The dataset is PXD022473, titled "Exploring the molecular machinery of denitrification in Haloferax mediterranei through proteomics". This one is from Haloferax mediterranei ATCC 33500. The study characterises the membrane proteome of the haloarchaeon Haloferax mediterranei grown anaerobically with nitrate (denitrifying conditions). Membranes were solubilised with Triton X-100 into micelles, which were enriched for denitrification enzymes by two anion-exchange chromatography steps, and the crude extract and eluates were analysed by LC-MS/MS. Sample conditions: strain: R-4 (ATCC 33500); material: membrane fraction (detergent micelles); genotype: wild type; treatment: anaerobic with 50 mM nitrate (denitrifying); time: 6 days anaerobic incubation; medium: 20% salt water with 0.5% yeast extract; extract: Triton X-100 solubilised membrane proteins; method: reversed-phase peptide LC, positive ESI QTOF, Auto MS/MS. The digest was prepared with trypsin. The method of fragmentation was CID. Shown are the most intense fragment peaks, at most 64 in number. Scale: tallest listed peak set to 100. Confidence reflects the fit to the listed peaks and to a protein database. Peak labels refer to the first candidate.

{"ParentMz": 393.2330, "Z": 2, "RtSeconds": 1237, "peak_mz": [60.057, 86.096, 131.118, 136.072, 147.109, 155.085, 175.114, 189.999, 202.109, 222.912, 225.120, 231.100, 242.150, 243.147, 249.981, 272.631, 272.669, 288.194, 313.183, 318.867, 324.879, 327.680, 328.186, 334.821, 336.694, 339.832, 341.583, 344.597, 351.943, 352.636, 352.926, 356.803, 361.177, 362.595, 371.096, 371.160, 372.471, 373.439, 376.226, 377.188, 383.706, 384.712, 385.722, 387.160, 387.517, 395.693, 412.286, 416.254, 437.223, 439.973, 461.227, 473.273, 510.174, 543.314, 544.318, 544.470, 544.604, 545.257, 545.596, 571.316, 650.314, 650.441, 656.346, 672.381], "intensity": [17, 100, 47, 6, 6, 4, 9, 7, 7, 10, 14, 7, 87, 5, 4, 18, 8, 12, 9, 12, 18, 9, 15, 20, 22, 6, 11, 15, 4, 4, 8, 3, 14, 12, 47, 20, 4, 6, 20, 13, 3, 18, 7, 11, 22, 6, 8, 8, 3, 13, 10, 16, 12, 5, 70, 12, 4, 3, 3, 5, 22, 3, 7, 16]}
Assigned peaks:
* 86.096 = imm. L/I
* 225.120 = b2-NH3
* 242.150 = b2
* 313.183 = b3
* 336.694 = y6++
* 416.254 = y3
* 544.318 = y5
* 672.381 = y6
Call: LQAGQLR
Match confidence: likely
Neutral mass: 784.451 Da